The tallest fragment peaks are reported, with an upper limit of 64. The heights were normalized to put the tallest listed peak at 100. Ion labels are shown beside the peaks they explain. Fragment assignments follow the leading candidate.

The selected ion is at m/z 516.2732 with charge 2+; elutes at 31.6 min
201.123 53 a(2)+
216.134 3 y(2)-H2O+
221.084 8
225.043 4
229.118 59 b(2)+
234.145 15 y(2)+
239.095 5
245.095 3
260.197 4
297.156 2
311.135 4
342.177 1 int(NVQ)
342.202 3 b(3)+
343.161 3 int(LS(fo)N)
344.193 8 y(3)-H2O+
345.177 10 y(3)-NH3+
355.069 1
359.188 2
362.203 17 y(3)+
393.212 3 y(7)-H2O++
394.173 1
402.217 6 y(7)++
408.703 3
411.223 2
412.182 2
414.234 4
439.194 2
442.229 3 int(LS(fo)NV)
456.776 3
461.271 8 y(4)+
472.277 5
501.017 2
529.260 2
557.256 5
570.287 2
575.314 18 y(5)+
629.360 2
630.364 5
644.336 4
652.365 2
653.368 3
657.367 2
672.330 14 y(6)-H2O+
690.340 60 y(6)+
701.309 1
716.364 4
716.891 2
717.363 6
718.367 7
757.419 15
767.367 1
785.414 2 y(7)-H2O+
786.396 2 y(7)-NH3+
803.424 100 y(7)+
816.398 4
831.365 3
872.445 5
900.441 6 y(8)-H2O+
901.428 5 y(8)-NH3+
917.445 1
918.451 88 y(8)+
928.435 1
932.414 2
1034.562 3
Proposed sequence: LDLS(fo)NVQSK
Confidence in the match: good, 90%
Formula: C43H74N12O17; Theoretical neutral mass: 1030.5295 Da; Mass error: +2.3 ppm; Backbone bonds with an ion: 7 of 8; From protein: Microtubule-associated protein tau (MAPT, P10636); Location: 599-607; Species: Homo sapiens; Residues the ladder does not order: S8-K9

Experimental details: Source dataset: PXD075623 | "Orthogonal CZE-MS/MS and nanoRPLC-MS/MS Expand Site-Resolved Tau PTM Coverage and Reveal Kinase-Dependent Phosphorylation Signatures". Derived from Homo sapiens. Experimental condition: material: recombinant tau protein; treatment: GSK3β in vitro phosphorylation; tau isoform: 2N4R. Proteins were proteolysed with trypsin. Data were collected with HCD fragmentation on Orbitrap Exploris 480.